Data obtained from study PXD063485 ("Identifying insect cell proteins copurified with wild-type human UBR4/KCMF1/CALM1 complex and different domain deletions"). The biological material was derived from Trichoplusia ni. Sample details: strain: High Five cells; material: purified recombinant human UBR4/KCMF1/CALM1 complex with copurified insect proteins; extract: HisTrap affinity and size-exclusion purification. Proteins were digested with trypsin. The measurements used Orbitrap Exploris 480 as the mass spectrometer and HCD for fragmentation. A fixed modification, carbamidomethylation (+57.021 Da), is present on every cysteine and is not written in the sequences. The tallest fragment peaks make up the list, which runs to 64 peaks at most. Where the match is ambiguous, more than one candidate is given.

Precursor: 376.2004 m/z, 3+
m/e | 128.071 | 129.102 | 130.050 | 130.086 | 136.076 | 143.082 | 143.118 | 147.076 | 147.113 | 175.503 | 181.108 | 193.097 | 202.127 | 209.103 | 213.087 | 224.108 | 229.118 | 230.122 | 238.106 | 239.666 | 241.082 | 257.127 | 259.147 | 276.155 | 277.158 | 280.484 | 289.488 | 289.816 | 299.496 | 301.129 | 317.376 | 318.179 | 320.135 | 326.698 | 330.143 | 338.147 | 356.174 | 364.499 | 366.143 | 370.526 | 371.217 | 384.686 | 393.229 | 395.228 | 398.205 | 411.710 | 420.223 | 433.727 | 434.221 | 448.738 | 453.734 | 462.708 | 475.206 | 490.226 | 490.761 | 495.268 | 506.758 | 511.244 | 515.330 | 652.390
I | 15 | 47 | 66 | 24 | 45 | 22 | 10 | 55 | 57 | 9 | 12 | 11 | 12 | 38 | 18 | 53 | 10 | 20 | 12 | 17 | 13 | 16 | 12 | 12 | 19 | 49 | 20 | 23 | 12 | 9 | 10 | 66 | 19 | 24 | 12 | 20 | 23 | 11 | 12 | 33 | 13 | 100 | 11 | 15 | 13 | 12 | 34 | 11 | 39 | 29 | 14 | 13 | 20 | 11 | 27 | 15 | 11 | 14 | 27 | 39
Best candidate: HAEHHRVLQ (very high)
PTMs: none
Theoretical neutral mass: 1125.5792 Da
Error: +0.2 ppm
Bond coverage: 8 of 8
From protein: Eukaryotic translation initiation factor 3 subunit A (LOC113502878, A0A7E5WI27)
Location: 566-574
Organism: Trichoplusia ni
Specificity: one end was not made by the enzyme
Peak annotations:
y1-NH3	130.050
y1	147.076
a2	181.108
b2	209.103
b4²⁺	238.106
b3-H2O	320.135
y5²⁺	326.698
b3	338.147
p-NH3³⁺	370.526
b6²⁺	384.686
y6²⁺	395.228
b7²⁺	434.221
b4	475.206
b8²⁺	490.761
y8²⁺	495.268
y4	515.330
y5	652.390